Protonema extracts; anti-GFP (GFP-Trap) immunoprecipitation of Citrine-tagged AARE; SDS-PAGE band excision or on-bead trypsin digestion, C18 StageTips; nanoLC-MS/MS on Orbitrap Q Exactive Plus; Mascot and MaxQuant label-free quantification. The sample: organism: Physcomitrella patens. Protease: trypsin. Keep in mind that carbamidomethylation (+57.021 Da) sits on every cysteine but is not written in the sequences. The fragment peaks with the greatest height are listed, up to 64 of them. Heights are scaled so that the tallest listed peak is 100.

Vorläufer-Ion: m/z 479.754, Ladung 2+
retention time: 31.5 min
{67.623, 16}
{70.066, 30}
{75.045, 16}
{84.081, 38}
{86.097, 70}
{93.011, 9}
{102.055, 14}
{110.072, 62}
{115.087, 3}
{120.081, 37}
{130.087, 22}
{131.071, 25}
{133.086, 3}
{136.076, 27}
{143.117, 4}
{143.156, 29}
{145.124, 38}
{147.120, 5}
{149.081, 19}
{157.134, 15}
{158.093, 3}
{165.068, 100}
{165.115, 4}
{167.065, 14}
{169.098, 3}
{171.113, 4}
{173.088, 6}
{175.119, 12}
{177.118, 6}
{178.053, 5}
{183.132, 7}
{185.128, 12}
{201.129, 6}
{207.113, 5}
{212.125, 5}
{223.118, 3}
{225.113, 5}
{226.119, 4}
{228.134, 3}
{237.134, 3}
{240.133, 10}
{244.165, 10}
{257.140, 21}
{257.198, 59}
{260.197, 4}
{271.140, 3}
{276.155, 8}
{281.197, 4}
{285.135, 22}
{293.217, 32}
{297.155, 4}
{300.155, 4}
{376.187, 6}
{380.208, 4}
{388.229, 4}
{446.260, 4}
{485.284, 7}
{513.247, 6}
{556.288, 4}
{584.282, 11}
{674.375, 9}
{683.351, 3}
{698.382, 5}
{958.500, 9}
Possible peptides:
1. HFLDAVEK	probable
Intensity explained: 38%
Bond coverage: 4 of 7
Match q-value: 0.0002
Neutral mass: 957.493 Da
Order not fixed by the main ion series: H1-F2, L3-D4, E7-K8
Annotated peaks: 276.155 -> y(2); 446.260 -> y(4); 674.375 -> y(6); 285.135 -> b(2); 513.247 -> b(4); 584.282 -> b(5); 683.351 -> b(6); 130.087 -> y(1)-NH3; 380.208 -> b(3)-H2O; 257.140 -> a(2); 556.288 -> a(5); 958.500 -> precursor; 300.155 -> internal-LDA; 376.187 -> internal-FLD; 84.081 -> K-NH3 immonium; 86.097 -> L/I immonium; 102.055 -> E immonium; 110.072 -> H immonium; 120.081 -> F immonium